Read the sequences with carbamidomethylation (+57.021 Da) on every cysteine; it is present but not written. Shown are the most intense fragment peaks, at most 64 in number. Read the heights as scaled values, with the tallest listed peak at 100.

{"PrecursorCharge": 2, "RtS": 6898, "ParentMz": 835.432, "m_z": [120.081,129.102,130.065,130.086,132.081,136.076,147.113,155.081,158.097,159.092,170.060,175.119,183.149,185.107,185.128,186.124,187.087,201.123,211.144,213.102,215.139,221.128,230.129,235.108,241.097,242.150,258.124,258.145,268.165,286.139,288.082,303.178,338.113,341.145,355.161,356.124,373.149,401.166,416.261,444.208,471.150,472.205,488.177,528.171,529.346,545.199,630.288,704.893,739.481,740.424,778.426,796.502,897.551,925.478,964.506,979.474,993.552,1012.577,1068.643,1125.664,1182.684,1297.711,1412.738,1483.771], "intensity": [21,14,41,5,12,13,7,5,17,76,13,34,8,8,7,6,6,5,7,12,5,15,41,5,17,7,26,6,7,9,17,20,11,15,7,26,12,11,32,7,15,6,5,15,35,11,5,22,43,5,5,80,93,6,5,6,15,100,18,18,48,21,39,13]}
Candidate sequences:
1. WADDGLDTGPILLQR | confident, 99%
Elemental formula: C74H116N20O24
Theoretical neutral mass: 1668.8471 Da
Cleavages seen: 13 of 14
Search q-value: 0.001
Fragment assignments: int GP at 155.081, imm(W) at 159.092, y1 at 175.119, int PI-28 at 183.149, int PI at 211.144, a2 at 230.129, int LQ at 242.150, b2 at 258.124, int GPI at 268.165, int DGL at 286.139, int DDG at 288.082, y2 at 303.178, b3 at 373.149, int DDGL at 401.166, y3 at 416.261, b4 at 488.177, y4 at 529.346, b5 at 545.199, y6 at 739.481, y7 at 796.502, y8 at 897.551, y9 at 1012.577, y10 at 1125.664, y11 at 1182.684, y12 at 1297.711, y13 at 1412.738, y14 at 1483.771

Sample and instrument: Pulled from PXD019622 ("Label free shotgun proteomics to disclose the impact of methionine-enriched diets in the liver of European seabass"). Species of origin: Dicentrarchus labrax. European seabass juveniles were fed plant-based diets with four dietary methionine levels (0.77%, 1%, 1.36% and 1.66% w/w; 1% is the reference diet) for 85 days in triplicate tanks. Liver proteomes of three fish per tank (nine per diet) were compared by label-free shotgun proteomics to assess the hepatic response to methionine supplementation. Experimental condition: material: liver; time: 85 days of feeding. The peptides result from digestion with trypsin. Measured on Q Exactive.